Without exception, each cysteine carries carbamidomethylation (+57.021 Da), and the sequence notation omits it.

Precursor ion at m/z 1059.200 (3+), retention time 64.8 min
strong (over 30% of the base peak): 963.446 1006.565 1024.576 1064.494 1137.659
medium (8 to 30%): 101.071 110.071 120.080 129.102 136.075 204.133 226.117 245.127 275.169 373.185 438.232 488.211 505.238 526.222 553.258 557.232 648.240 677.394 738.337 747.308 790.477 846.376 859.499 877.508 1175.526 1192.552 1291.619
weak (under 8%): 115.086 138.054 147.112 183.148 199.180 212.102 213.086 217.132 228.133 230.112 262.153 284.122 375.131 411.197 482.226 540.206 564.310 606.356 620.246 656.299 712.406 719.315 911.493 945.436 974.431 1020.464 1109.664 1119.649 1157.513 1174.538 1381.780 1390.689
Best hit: LLIEHALSFLPFQDCVVQTPQGQDYAGK as its M+1 isotope (probable, 90%)
PTMs: only the fixed ones | Explained intensity: 87% | Cleavages seen: 18 of 27 | Source protein: Uridine-cytidine kinase-like 1 (UCKL1, Q9NWZ5) | Protein positions: 360-387
Marked peaks: 147.112 (y1+) | 204.133 (y2+) | 275.169 (y3+) | 438.232 (y4+) | 553.258 (y5+) | 738.337 (y7+) | 963.446 (y9+) | 482.226 (y9++) | 1064.494 (y10+) | 1192.552 (y11+) | 1291.619 (y12+) | 1390.689 (y13+) | 606.356 (b5+) | 677.394 (b6+) | 790.477 (b7+) | 877.508 (b8+) | 1024.576 (b9+) | 1137.659 (b10+) | 1381.780 (b12+) | 129.102 (y1-H2O+) | 945.436 (y9-H2O+) | 1174.538 (y11-H2O+) | 1175.526 (y11-NH3+) | 859.499 (b8-H2O+) | 1006.565 (b9-H2O+) | 1119.649 (b10-H2O+) | 199.180 (a2+) | 1109.664 (a10+) | 212.102 (int(QT-H2O)) | 217.132 (int(PF-CO)) | 226.117 (int(PQ)) | 228.133 (int(VQ)) | 230.112 (int(QT)) | 245.127 (int(PF)) | 373.185 (int(PFQ)) | 375.131 (int(DCV)) | 411.197 (int(PQGQ)) | 488.211 (int(PFQD)) | 526.222 (int(PQGQD)) | 648.240 (int(PFQDC)) | 747.308 (int(PFQDCV)) | 101.071 (imm(Q)) | 110.071 (imm(H)) | 120.080 (imm(F)) | 136.075 (imm(Y))

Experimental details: Origin (species): Homo sapiens. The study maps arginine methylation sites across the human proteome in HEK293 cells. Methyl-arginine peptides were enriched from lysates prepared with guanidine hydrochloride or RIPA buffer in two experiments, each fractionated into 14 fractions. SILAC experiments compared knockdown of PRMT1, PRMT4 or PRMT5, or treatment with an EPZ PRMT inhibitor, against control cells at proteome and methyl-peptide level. Sample conditions: strain: HEK293; material: cells; method: SILAC labelling; fraction: 05. The protein sample was treated with trypsin for digestion. Acquired with HCD fragmentation.